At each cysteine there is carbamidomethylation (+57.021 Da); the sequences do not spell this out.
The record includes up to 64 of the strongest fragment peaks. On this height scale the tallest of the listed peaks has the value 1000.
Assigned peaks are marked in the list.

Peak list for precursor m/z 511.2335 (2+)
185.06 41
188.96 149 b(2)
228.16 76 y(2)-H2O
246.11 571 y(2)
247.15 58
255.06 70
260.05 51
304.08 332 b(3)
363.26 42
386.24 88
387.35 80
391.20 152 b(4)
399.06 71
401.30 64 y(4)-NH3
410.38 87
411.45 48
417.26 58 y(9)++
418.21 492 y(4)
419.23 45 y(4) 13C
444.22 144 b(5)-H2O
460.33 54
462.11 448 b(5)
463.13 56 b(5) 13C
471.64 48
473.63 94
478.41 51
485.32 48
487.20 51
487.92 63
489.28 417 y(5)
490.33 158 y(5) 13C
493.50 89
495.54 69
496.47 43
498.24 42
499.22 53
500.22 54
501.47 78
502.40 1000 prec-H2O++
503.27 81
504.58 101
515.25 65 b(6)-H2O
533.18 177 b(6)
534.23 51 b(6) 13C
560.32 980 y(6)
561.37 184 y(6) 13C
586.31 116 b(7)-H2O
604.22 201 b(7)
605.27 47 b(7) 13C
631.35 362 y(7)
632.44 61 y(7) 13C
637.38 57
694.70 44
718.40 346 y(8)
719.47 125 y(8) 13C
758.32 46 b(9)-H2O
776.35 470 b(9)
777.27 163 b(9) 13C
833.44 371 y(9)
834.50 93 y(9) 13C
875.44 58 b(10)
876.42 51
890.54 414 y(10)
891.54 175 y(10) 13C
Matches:
#1 MGDSAAAGDVK: 99%
Modifications: none
Molecular formula: C40H68N12O17S
Precursor error: -2.1 ppm
Organism: Trypanosoma brucei

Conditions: The sample under study is from Trypanosoma brucei brucei TREU927. Conditions of this sample: strain: TREU927; material: affinity-purified mitoribosomal small subunit assembly intermediate. The protease used was trypsin. Spectra from LTQ Orbitrap Elite. Low-resolution MS/MS; allow 0.5 m/z on fragment masses.